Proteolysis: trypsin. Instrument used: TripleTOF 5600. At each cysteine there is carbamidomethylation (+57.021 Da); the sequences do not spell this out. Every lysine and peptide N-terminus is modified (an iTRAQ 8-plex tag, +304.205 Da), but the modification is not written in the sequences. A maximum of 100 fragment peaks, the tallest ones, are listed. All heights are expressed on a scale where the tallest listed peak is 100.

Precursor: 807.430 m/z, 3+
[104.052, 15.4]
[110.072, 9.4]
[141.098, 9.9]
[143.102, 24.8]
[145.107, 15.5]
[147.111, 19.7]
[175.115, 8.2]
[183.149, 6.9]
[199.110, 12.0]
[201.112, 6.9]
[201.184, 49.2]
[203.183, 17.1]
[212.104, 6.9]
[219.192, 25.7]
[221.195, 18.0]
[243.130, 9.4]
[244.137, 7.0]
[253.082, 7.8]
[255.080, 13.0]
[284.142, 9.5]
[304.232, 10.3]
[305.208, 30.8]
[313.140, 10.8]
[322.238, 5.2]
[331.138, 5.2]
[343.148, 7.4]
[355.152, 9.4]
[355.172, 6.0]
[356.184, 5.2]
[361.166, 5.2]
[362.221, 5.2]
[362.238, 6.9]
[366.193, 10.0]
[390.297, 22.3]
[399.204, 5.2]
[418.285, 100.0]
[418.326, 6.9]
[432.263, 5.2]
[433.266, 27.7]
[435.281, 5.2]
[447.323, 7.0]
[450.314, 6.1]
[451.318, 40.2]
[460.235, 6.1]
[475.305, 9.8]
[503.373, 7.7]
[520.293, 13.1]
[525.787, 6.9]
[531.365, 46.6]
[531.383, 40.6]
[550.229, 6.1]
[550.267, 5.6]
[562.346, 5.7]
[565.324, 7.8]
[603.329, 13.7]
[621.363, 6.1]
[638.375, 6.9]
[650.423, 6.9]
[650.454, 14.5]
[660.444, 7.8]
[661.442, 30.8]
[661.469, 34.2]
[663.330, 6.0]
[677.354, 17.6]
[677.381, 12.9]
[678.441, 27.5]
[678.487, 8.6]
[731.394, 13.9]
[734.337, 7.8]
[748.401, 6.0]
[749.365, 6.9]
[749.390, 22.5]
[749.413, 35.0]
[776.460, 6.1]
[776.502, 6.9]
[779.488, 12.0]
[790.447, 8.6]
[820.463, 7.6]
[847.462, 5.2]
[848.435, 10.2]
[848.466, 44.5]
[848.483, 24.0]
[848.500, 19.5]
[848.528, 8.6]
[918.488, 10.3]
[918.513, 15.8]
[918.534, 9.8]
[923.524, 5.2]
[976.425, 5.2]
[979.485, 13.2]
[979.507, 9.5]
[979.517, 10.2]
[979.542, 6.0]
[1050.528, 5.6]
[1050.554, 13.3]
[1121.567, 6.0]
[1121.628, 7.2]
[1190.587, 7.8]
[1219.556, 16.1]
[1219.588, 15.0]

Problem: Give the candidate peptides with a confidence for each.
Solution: QSTQVMAASMSAFDPLK, probability 99%

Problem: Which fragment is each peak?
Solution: [(451.318, "y1"), (749.413, "b4"), (661.442, "y3"), (433.266, "b1"), (848.483, "b5"), (677.354, "y10-NH3++"), (104.052, "imm(M)"), (731.394, "b4-H2O"), (603.329, "b3-H2O"), (1050.554, "b7"), (979.517, "b6"), (621.363, "b3")]